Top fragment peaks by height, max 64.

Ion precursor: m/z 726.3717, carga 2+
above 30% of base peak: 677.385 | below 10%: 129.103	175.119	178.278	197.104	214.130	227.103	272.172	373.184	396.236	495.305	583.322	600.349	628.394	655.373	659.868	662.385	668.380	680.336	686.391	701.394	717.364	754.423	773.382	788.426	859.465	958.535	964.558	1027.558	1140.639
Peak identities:
175.119 → y1
197.104 → b2-NH3
214.130 → b2
373.184 → y3-NH3
396.236 → b4-H3PO4
495.305 → b5-H3PO4
583.322 → y5-NH3
600.349 → y5
677.385 → prec-H3PO4^2
701.394 → y6
717.364 → prec-H2O^2
754.423 → b8-H3PO4
788.426 → y7
859.465 → y8
958.535 → y9
964.558 → b10-H3PO4
1027.558 → y10-H3PO4
1140.639 → y11-H3PO4
ID: GRLS(ph)VASTPISQR
Confidence: 0.99
Alternatives: -
PTMs: phosphorylation on S4; Formula: C57H103N20O22P; Monoisotopic mass: 1450.7293 Da; Share of listed intensity explained: 82%; Residues whose order the peaks leave open: G1-R2, L3-S4, P9-Q12

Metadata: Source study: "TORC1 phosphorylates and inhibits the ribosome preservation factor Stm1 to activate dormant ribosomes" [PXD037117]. Species in the dataset: Saccharomyces cerevisiae and Homo sapiens. The sample: extract: phosphopeptides (Fe(III)-IMAC enrichment). Source instrument: Orbitrap Fusion Lumos.